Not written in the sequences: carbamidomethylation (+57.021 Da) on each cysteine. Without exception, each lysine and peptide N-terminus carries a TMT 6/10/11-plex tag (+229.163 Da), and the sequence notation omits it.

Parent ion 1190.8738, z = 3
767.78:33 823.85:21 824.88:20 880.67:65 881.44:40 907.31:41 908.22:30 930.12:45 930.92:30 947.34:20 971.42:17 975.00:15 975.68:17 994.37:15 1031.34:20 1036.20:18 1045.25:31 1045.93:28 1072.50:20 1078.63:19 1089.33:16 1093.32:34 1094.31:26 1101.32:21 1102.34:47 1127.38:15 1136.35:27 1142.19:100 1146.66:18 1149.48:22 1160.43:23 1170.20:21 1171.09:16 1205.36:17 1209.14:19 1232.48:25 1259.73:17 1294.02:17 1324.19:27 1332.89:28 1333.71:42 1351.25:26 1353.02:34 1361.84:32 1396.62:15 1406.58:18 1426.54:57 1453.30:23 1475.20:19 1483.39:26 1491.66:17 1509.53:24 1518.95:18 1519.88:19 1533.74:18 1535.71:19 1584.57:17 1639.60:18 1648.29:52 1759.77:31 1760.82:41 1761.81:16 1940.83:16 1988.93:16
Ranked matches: {"AVNSLGEATCTAELIVETMEEGEGEGEEEEE": "high, 90%"}
Elemental formula: C142[13C]4H233N34[15N]O64S2; Theoretical neutral mass: 3569.5600 Da; Mass error: +11.1 ppm; Intensity explained: 34%; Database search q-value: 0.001; Protein match: Myosin light chain kinase, smooth muscle (MYLK, Q15746); Position in protein: 1884-1914; Stretches of unproven order: A1-A8, A12-E13, G22-E23, G24-E27
Annotated peaks: b15++ at 880.67 | y8+ at 907.31 | y8+ isotope at 908.22 | b16++ at 930.12 | b8+ at 971.42 | b17++ at 994.37 | y9+ or b18-H2O++ at 1036.20 | b18++ at 1045.25 | b9+ at 1072.50 | y10+ at 1093.32 | y10+ isotope at 1094.31 | b10+ at 1232.48 | b23++ at 1332.89 | b11+ at 1333.71 | y12+ at 1351.25 | b27++ at 1518.95 | b13+ at 1533.74 | b15+ at 1759.77 | b15+ isotope at 1760.82

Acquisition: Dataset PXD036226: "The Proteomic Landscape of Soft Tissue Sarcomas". Sample: Homo sapiens. Proteomic profiling of formalin-fixed paraffin-embedded tumour specimens from 321 soft tissue sarcoma patients across 11 histological subtypes, to find molecular subgroups and prognostic signatures. Samples were multiplexed with TMT 11-plex alongside a pooled reference channel and fractionated, so each run holds a mix of patients. FFPE deparaffinisation, heat lysis, FASP trypsin digestion, TMT 11-plex labelling with pooled reference (131C), high-pH reversed-phase fractionation into 10 fractions, nanoLC on C18 50 cm, Orbitrap Fusion Lumos SPS-MS3. Protease for the digest: trypsin. Mass spectrometer: Orbitrap Fusion Lumos. Fragmentation method: CID. Fragment m/z values are accurate only to about 0.5.